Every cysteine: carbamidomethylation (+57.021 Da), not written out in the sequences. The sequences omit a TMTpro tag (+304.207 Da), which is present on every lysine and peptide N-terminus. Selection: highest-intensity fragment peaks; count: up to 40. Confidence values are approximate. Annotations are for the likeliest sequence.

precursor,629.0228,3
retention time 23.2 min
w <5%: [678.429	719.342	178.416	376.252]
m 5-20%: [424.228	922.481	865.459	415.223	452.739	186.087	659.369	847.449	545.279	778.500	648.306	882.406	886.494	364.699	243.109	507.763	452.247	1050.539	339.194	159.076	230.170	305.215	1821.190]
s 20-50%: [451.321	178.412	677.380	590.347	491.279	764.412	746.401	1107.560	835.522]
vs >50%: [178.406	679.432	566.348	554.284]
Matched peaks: TG internal 159.076, GQ internal 186.087, GQG internal 243.109, whole tag 305.215, b1 376.252, y1 451.321, b2 491.279, y2 566.348, b3 590.347, b4-H2O 659.369, b4 677.380, y3 679.432, b5-H2O 746.401, b5 764.412, y4 778.500, y5 835.522, b6-H2O 847.449, b6 865.459, b7 922.481, b8 1050.539, b9 1107.560
Peptide call: ADVSSTGQGVIDK
Confidence: almost certain, 99%
Modifications: only the fixed ones | Matched intensity: 61% | Cleavages seen: 12 of 12 | From protein: Nuclear receptor coactivator 3 (NCOA3, Q9Y6Q9) | Residues: 98-110 | Protein's organism: Homo sapiens

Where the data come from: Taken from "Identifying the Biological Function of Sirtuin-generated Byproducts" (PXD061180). This sample is of Homo sapiens origin. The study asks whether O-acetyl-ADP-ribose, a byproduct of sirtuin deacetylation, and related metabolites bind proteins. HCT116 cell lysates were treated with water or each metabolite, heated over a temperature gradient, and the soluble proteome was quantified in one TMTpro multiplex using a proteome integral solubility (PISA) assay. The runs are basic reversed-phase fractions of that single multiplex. The protease here was trypsin. Instrument used: Orbitrap Fusion Lumos. Fragmentation used: HCD.